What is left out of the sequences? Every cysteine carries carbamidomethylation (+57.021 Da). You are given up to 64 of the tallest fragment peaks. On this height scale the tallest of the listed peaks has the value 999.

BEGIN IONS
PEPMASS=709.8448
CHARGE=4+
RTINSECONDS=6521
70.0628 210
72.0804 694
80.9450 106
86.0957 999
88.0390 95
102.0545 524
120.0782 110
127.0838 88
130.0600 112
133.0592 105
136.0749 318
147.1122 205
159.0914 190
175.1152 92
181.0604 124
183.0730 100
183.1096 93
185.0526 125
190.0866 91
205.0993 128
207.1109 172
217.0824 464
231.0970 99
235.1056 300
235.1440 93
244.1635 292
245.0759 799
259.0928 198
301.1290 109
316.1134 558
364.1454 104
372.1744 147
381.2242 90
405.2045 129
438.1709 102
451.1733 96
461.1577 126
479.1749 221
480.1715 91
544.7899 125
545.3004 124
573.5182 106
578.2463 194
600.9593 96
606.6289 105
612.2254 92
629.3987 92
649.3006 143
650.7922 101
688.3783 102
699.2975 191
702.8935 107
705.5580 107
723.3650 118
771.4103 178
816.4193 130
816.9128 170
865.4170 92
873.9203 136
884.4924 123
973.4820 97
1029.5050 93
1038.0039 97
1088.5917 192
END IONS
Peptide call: DEAYVALEEANWEDIGFINLYHPK
Confidence: almost certain
Calculated mass: 2835.3392 Da | Share of listed intensity explained: 69% | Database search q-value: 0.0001 | From protein: ABC transporter substrate-binding protein (dppA, I3R0P6) | Location: 559-582 | Taxon: Haloferax mediterranei
Identified fragments: 70.0628 (imm. P) | 72.0804 (imm. V) | 86.0957 (imm. L/I) | 88.0390 (a(1)) | 102.0545 (imm. E) | 120.0782 (imm. F) | 136.0749 (imm. Y) | 147.1122 (y(1)) | 159.0914 (imm. W) | 207.1109 (AY-CO internal) | 217.0824 (a(2)) | 231.0970 (EE-CO internal) | 235.1056 (AY internal) | 244.1635 (y(2)) | 245.0759 (b(2)) | 259.0928 (EE internal) | 301.1290 (NW internal) | 316.1134 (b(3)) | 372.1744 (LEE internal) | 381.2242 (y(3)) | 461.1577 (b(4)-H2O) | 479.1749 (b(4)) | 544.7899 (y(9) 2+) | 578.2463 (b(5)) | 723.3650 (y(12) 2+) | 771.4103 (y(6)) | 816.4193 (y(13) 2+) | 884.4924 (y(7)) | 973.4820 (y(16) 2+) | 1038.0039 (y(17) 2+) | 1088.5917 (y(9))

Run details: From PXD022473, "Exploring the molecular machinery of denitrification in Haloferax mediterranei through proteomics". The material is from Haloferax mediterranei ATCC 33500. The sample: strain: R-4 (ATCC 33500); material: membrane fraction (detergent micelles); genotype: wild type; treatment: anaerobic with 50 mM nitrate (denitrifying); time: 6 days anaerobic incubation; medium: 20% salt water with 0.5% yeast extract; extract: Triton X-100 solubilised membrane proteins; method: reversed-phase peptide LC, positive ESI QTOF, Auto MS/MS. Proteins were cut into peptides with trypsin. Precursor fragmentation: CID.